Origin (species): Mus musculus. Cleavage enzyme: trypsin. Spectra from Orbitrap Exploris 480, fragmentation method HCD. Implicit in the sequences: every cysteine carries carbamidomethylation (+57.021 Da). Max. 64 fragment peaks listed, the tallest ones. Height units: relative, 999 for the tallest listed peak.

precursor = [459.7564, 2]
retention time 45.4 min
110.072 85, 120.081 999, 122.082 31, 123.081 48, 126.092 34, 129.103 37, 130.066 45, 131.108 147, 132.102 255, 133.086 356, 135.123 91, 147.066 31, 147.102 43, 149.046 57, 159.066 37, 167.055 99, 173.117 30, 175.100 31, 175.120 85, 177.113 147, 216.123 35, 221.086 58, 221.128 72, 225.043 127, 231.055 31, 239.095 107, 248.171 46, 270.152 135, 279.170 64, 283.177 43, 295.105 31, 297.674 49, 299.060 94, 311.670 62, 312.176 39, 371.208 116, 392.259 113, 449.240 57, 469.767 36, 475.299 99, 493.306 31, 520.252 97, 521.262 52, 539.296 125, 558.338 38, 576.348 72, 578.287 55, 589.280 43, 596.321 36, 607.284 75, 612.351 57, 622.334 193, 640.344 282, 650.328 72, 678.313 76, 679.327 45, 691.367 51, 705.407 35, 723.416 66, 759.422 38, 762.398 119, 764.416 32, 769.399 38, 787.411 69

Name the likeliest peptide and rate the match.
K[Label:13C(6)]GTVM[Oxidation]TFL - 95%

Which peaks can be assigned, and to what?
immonium F 120.08
b_6 640.34
y_1 132.10
b_6-H2O 622.33
b_5^2+ 270.15
b_5 539.30
b_4 392.26
b_5-CH4SO 475.30
b_2-NH3 175.12
b_6-CH4SO 576.35
b_7 787.41
b_7-CH4SO 723.42
y_2 279.17
b_6-H2O^2+ 311.67
a_6 612.35
b_7-H2O 769.40
a_7 759.42

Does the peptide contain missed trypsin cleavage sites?
Missed cleavages: none.